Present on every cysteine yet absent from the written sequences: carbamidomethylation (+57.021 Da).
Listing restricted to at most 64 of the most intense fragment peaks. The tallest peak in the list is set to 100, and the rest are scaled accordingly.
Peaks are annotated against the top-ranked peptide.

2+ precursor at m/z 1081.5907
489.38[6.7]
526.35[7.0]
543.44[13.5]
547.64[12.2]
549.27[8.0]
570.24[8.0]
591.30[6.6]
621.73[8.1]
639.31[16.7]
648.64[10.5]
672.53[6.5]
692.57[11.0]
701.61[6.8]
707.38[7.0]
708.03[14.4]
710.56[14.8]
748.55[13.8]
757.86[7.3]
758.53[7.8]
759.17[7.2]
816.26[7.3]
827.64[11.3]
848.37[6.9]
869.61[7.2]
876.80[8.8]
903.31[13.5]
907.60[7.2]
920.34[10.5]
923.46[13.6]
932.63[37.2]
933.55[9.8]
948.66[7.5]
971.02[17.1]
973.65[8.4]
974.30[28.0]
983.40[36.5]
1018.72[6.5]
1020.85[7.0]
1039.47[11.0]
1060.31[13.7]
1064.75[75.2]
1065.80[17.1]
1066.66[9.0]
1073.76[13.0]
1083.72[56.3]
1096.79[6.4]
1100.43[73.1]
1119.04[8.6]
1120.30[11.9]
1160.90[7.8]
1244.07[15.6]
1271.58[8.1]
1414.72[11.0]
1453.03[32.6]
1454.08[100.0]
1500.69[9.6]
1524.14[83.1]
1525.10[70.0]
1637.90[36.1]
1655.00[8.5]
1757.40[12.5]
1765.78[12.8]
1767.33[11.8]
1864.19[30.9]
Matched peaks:
mz,ion
526.35,b5
639.31,b6
692.57,b7-H2O
710.56,b7
748.55,y6
948.66,y8
973.65,y17-H2O++
1414.72,b13
1453.03,y12
1524.14,y13
1525.10,y13 13C
Ranked matches: {"TPTPEIAPLFFEAVEILFK": 0.90}
Modifications: none; Formula: C106H160N20O28; Monoisotopic mass: 2161.1711 Da; Error: -2.0 ppm; Matched intensity: 23%; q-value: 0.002; Precursor neutral mass: 2161.167 Da

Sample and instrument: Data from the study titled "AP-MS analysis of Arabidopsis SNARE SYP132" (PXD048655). The sample originates from Arabidopsis thaliana. Sample conditions: material: plasma membrane fraction, GFP-trap co-immunoprecipitate. The sample was digested using trypsin. Fragment spectra were generated by CID and measured on LTQ Orbitrap Elite. MS2 resolution: low (0.5 m/z tolerance).